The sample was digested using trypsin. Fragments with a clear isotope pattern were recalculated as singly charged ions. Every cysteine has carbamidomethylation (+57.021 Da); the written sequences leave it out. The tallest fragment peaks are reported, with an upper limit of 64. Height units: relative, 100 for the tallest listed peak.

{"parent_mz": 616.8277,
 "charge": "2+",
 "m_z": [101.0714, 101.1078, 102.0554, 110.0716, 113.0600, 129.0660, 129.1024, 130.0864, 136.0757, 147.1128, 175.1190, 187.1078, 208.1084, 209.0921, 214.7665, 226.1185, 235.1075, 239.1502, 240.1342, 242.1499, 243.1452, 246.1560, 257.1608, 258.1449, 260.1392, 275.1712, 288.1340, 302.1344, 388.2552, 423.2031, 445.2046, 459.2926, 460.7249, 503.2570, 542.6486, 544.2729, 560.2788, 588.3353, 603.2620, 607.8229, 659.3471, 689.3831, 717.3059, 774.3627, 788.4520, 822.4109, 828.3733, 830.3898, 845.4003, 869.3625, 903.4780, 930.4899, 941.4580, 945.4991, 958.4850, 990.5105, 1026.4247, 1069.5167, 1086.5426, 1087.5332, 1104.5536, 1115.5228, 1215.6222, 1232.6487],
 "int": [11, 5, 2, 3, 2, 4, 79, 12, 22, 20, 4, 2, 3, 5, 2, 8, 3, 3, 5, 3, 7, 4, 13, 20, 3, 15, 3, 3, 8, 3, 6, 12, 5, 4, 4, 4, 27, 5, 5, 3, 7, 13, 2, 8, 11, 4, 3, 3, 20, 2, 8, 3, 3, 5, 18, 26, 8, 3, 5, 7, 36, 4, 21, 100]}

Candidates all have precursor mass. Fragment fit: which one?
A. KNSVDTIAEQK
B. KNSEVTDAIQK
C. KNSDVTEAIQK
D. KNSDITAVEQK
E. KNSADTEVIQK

C: KNSDVTEAIQK.

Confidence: firm, 99%
Peak labels:
- 101.07: imm Q
- 101.11: a1
- 102.06: imm E
- 129.10: y1-H2O
- 130.09: y1-NH3
- 147.11: y1
- 226.12: b2-NH3
- 242.15: int(IQ)
- 243.15: b2
- 257.16: y2-H2O
- 258.14: y2-NH3
- 275.17: y2
- 302.13: int(SDV)
- 388.26: y3
- 423.20: b8++
- 445.20: b4
- 459.29: y4
- 544.27: b5
- 588.34: y5
- 607.82: parent-H2O++
- 689.38: y6
- 774.36: b7
- 788.45: y7
- 828.37: b8-NH3
- 845.40: b8
- 903.48: y8
- 930.49: a9
- 941.46: b9-NH3
- 958.49: b9
- 990.51: y9
- 1069.52: b10-NH3
- 1086.54: b10
- 1087.53: y10-NH3
- 1104.55: y10
- 1232.65: parent